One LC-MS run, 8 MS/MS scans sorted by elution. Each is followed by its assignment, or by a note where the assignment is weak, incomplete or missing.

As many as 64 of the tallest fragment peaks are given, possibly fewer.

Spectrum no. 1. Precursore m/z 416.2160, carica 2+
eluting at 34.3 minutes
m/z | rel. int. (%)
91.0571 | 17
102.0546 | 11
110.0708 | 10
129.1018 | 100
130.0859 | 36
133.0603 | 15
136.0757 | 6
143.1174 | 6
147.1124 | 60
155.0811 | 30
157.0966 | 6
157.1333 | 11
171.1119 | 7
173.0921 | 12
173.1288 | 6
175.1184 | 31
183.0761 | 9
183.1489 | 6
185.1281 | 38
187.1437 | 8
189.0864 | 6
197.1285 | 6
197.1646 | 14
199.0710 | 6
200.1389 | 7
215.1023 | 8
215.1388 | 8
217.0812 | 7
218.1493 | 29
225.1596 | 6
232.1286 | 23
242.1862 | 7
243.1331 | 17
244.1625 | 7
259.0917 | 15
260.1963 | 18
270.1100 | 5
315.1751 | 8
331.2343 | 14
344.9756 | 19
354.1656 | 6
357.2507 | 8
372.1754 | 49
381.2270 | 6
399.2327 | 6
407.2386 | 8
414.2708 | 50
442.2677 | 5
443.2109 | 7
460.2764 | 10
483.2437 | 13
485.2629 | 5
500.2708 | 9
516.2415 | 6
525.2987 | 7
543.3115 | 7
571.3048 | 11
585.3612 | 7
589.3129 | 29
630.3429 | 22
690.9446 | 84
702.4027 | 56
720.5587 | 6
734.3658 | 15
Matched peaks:
147.1124 → y1
260.1963 → y2
357.2507 → y3
414.2708 → y4
543.3115 → y5
630.3429 → y6
129.1018 → y1-18
130.0859 → y1-17
242.1862 → y2-18
525.2987 → y5-18
183.0761 → b2-18
270.1100 → b3-18
102.0546 → a1
173.0921 → a2
Peptide call: EASEGPLK picked at isotope +1
Conf.: fairly confident, 90%
Theoretical neutral mass: 829.4181 Da; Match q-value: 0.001

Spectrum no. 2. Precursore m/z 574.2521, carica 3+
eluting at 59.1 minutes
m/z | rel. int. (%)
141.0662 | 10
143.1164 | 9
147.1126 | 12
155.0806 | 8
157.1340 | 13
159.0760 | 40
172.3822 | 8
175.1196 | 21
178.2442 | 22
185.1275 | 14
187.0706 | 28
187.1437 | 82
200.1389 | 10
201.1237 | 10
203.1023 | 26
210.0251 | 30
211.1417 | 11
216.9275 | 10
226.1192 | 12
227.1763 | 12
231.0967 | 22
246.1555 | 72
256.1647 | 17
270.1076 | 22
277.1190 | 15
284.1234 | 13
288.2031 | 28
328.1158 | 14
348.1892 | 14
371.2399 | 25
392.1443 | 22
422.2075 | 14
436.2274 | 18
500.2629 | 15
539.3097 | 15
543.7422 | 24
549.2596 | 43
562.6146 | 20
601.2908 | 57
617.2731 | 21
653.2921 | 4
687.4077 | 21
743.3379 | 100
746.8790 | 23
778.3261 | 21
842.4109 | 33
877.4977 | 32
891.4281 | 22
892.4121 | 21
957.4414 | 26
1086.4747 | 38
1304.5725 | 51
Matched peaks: no assignments
Peptide call: no confident match

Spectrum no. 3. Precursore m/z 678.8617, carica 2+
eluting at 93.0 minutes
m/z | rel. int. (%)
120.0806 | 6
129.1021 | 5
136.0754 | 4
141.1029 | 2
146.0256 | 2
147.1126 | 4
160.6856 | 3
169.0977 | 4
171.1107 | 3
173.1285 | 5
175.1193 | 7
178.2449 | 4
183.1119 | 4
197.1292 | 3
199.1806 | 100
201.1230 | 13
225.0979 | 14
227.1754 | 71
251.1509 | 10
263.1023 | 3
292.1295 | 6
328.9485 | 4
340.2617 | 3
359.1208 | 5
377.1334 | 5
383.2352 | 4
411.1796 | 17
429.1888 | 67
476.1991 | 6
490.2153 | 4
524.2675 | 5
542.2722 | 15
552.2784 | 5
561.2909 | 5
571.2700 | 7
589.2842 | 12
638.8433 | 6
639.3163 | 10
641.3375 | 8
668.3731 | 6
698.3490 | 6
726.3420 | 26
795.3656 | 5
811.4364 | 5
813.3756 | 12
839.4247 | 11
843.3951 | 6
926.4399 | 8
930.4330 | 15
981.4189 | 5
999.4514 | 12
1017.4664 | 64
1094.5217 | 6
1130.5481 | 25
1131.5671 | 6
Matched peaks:
292.1295 → y2
429.1888 → y3
542.2722 → y4
641.3375 → y5
843.3951 → y7
930.4330 → y8
1017.4664 → y9
1130.5481 → y10
227.1754 → b2
340.2617 → b3
411.1796 → y3-18
524.2675 → y4-18
999.4514 → y9-18
199.1806 → a2
173.1285 → IS-28 internal
183.1119 → IS-18 internal
201.1230 → IS internal
225.0979 → HS internal
251.1509 → IH internal
377.1334 → SSSD internal
Peptide call: LLISSSDVIHSW
Conf.: confident, 99%
Theoretical neutral mass: 1355.7085 Da; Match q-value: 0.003; Protein match: Cytochrome c oxidase subunit 2 (COII, D8WYI2); Peptide ends: one end was not made by the enzyme

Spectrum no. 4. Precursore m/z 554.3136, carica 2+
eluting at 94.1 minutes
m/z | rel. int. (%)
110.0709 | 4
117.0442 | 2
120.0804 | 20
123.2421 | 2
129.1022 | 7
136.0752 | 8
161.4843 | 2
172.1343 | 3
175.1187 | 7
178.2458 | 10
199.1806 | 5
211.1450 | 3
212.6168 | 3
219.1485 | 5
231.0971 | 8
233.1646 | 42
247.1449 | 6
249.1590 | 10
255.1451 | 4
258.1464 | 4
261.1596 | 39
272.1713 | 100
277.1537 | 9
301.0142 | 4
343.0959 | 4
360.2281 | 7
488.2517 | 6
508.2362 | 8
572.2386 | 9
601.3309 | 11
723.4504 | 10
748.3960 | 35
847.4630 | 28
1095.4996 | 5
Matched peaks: no assignments
Peptide call: not identified

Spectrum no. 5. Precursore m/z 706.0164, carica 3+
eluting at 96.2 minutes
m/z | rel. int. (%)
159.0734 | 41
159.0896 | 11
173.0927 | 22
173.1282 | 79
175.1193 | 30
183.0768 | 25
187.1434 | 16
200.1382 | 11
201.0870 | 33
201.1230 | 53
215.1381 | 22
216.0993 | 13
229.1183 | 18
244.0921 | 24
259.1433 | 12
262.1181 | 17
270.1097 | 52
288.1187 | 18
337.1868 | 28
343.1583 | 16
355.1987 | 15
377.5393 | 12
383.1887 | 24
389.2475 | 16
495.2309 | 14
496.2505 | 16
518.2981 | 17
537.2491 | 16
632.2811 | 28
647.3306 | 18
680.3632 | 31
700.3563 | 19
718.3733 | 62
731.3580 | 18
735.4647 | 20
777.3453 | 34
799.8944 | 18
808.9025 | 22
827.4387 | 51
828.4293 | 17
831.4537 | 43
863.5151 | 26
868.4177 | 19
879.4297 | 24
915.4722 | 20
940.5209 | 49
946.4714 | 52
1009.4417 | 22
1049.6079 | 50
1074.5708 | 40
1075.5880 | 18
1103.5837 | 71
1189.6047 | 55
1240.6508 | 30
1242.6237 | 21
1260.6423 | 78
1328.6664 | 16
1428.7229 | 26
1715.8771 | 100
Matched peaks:
496.2505 → y4
680.3632 → y6
827.4387 → y7
940.5209 → y8
1103.5837 → y9
1240.6508 → y10
1428.7229 → y12
159.0734 → b2
288.1187 → b3
270.1097 → b3-18
Peptide call: TGEAESITSHYLFALGSYR(me)
Conf.: tentative, 55%

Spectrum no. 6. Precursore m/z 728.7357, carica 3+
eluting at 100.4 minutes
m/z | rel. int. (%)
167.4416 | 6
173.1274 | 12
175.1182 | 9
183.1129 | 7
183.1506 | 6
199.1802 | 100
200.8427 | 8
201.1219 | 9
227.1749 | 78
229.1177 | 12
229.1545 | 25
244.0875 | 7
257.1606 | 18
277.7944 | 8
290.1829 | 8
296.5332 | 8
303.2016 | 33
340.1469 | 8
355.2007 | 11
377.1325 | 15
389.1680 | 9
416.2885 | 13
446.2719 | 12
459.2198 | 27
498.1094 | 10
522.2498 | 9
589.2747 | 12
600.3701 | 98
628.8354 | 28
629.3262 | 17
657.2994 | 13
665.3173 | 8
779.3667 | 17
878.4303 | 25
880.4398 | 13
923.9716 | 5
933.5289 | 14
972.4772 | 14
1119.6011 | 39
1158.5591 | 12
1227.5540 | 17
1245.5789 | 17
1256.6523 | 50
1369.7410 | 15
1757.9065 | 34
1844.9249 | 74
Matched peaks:
303.2016 → y3
416.2885 → y4
600.3701 → y6
1119.6011 → y10
1256.6523 → y11
628.8354 → y11^2
1369.7410 → y12
1757.9065 → y16
1844.9249 → y17
227.1749 → b2
229.1545 → y2-17
199.1802 → a2
173.1274 → IS-28 internal
183.1129 → IS-18 internal
201.1219 → IS internal
377.1325 → SSSD internal
389.1680 → SSDV internal
Peptide call: LLISSSDVIHSW(diox)TIPSIGVK
Conf.: doubtful, 35%

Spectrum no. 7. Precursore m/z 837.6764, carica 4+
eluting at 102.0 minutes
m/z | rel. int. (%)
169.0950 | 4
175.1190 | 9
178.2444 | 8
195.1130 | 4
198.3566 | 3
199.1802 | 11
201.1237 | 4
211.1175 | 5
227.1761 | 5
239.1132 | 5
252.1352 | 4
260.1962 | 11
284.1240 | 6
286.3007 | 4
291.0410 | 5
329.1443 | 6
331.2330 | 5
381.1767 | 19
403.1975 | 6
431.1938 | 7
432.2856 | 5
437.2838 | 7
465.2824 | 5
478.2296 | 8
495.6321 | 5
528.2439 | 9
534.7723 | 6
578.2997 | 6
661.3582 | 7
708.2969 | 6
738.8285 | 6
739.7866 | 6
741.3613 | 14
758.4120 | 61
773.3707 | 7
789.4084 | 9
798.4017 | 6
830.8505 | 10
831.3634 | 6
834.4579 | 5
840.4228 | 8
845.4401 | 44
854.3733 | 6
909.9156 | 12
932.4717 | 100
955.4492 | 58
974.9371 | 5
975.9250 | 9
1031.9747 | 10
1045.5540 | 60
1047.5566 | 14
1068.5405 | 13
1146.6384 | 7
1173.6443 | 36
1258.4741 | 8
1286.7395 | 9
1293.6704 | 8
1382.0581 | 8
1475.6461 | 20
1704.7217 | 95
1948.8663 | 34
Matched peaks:
175.1190 → y1
661.3582 → y6
758.4120 → y7
845.4401 → y8
932.4717 → y9
1045.5540 → y10
1173.6443 → y11
1286.7395 → y12
227.1761 → b2
465.2824 → b4
1475.6461 → b13
1704.7217 → b15
1948.8663 → b17
974.9371 → b17^2
199.1802 → a2
437.2838 → a4
169.0950 → PA internal
201.1237 → LS internal
211.1175 → TH-28 internal
239.1132 → TH internal
Peptide call: IITHPNFNGNTLDNDIMLIKLSSPATLNSR, carrying a potassium ion in place of a proton (+37.956 Da) at an undetermined site
Conf.: tentative, 40%

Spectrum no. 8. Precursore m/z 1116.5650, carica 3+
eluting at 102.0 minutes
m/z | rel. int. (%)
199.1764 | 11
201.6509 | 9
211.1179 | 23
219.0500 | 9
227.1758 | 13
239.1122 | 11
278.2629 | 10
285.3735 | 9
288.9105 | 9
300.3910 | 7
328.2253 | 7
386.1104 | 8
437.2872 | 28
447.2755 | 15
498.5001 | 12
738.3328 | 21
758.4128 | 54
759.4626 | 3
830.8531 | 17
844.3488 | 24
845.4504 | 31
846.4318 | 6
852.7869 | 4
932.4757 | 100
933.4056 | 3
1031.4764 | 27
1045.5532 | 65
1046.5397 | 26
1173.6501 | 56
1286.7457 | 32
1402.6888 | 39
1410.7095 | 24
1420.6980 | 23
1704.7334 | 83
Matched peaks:
758.4128 → y7
845.4504 → y8
932.4757 → y9
1045.5532 → y10
1173.6501 → y11
1286.7457 → y12
227.1758 → b2
328.2253 → b3
738.3328 → b13^2
1704.7334 → b15
1031.4764 → b18^2
447.2755 → b4-18
844.3488 → b15-17^2
211.1179 → TH-28 internal
239.1122 → TH internal
Peptide call: IITHPNFNGNTLDNDIMLIKLSSPATLNSR with a potassium ion in place of a proton (+37.956 Da) (unlocalised)
Conf.: tentative, 40%

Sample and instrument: Recorded for this sample: organism: Lepyronia quadrangularis; material: spermatostyles (pooled from several males); extract: SDS-PAGE gel slice, in-gel tryptic digest; fraction: gel slice 4. Digestion was done with trypsin. Instrument | Orbitrap Fusion Lumos.